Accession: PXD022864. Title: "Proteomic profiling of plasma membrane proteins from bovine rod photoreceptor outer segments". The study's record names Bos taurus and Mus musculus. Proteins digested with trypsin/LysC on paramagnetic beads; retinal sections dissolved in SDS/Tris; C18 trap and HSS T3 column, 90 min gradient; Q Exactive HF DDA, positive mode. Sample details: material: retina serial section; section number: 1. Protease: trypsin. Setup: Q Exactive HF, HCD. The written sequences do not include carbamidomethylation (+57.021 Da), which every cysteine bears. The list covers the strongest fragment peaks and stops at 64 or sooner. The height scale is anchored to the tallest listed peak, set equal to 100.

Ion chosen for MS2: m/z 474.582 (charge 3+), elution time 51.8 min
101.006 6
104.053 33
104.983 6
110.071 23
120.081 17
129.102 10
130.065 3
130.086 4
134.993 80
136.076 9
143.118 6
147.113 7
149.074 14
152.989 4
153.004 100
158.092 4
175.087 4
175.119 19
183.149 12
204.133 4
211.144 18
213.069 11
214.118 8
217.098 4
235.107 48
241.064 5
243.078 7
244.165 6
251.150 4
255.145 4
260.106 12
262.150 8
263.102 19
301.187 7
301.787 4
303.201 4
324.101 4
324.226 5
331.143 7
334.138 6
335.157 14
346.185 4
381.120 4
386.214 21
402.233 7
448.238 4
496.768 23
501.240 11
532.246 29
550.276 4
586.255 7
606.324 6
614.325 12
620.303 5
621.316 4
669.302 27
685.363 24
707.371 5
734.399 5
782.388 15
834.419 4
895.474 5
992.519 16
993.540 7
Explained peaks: y1 +R (175.119) | y3 +GN (346.185) | y5 +GE (532.246) | y6 +H (669.302) | y6++ (335.157) | y7 +L (782.388) | y8 +L (895.474) | y8++ (448.238) | y9 +P (992.519) | y9++ (496.768) | b2 +MQ (260.106) | b3 +A (331.143) | y1-NH3 (158.092) | b2-NH3 (243.078) | int(PLL) (324.226) | imm. M (104.053) | imm. H (110.071)
Possible peptides:
  MQAVPLLHGEGNR (prob. 65%)
  MQAVPILHGEGNR (prob. 30%)
The sequence fits with Ile and with Leu.
Measured neutral mass: 1420.724 Da